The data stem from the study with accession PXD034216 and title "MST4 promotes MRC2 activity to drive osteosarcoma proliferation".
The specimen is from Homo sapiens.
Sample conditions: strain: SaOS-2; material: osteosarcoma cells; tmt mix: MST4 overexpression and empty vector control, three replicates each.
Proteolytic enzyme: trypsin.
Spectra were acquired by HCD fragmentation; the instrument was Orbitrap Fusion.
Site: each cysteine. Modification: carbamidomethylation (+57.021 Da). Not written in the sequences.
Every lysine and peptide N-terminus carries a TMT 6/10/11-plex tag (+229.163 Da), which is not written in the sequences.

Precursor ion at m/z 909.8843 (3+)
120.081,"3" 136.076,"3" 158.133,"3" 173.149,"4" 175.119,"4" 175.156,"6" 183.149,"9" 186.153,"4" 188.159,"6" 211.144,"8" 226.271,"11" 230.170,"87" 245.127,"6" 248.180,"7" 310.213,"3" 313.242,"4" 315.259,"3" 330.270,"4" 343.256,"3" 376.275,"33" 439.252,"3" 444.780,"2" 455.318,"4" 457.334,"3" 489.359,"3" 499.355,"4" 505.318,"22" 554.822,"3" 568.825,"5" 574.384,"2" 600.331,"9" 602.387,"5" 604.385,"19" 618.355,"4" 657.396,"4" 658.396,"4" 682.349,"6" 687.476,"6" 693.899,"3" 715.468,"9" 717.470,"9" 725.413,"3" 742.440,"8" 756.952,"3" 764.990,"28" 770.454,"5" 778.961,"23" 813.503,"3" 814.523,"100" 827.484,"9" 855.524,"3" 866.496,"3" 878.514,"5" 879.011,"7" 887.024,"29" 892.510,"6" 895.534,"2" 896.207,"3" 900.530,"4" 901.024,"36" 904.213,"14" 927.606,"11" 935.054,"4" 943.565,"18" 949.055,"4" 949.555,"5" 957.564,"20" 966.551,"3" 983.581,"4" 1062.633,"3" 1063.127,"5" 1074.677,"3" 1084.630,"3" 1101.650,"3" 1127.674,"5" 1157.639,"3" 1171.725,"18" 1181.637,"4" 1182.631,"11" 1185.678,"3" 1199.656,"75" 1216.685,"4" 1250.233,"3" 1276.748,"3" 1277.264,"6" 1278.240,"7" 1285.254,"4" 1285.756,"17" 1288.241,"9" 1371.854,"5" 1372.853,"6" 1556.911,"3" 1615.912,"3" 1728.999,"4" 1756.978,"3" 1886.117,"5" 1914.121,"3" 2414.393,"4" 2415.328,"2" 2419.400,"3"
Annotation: y5 = 814.523, intact tag = 230.170, b8 = 1199.656, b11^2+ = 901.024, y1 = 376.275, y9^2+ = 764.990, b9^2+ = 778.961, y2 = 505.318, b12^2+ = 957.564, y3 = 604.385, y8 = 1171.725, parent-NH3^3+ = 904.213, b8-NH3 = 1182.631, y6 = 927.606, b8^2+ = 600.331, y4 = 717.470, b10^2+ = 827.484, internal IP-CO = 183.149, internal KPFI = 715.468, internal IP = 211.144, b4 = 742.440, internal PF = 245.127, b11-NH3^2+ = 892.510, b12-NH3^2+ M+1 = 949.555, b9-NH3^2+ = 770.454, internal KPF = 602.387, a12 = 1886.117, b14^2+ M+1 = 1063.127, b6 = 983.581, b12-NH3^2+ = 949.055, b2 = 499.355, internal KP = 455.318, b8-H2O = 1181.637, b12 = 1914.121, b1 = 343.256, y10-H2O^2+ = 813.503, b9 = 1556.911, b4-NH3 = 725.413, internal PLVE = 439.252, b14^2+ = 1062.633, internal PLV = 310.213, b6-NH3 = 966.551, y7 = 1074.677, a1 = 315.259, Imm-F = 120.081, b5 = 855.524, b7 = 1084.630
Leading candidate: LRNELQTDKPFIPLVEK
Posterior probability: 0.99
Alternative assignments: nothing close
Molecular formula: C117[13C]12H214N27[15N]3O33 | Error: +0.3 ppm | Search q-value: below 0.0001 | Taxon: Homo sapiens | Residues whose order the peaks leave open: N3-E4